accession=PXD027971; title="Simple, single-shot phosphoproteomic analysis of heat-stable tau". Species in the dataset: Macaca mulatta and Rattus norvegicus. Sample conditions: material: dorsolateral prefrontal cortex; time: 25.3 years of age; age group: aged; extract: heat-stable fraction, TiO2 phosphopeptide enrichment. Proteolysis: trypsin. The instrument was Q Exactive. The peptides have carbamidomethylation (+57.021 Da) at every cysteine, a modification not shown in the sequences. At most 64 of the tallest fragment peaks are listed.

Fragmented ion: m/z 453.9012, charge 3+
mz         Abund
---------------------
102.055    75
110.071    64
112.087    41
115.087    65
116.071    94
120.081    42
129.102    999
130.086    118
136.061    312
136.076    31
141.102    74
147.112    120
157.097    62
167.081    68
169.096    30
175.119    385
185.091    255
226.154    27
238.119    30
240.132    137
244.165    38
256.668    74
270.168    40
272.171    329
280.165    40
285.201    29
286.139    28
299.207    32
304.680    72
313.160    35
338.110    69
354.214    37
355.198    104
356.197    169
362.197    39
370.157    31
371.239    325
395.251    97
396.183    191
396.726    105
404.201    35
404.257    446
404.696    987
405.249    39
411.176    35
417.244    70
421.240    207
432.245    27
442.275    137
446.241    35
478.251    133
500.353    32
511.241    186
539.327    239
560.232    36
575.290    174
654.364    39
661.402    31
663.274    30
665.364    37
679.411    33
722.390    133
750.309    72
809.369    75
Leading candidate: RKPSAGGS(ph)PAPVR [very high, 99%]
Modifications: phosphorylation on S8
Chemical formula: C54H95N20O19P
Monoisotopic mass: 1358.6820 Da
Matched intensity: 22%
Protein match: MAP7 domain containing 1 (MAP7D1, A0A5F7Z8M9)
Protein positions: 392-404
Taxon: Macaca mulatta
Precursor neutral mass: 1358.682 Da
Order taken from the database: R1-K2, P3-G7, P11-V12
Matched peaks: y1+ at 175.119 | y3+ at 371.239 | y5+ at 539.327 | precursor-H3PO4+++ at 421.240 | y4+ at 442.275 | y8-H3PO4+ at 722.390 | y6-H3PO4++ at 304.680 | immonium R-NH3 at 112.087 | y5++ at 270.168 | b7+ at 654.364 | b8-H3PO4++ at 362.197 | y3-NH3+ at 354.214 | y7-H3PO4+ at 665.364 | b10-H3PO4++ at 446.241 | b2+ at 285.201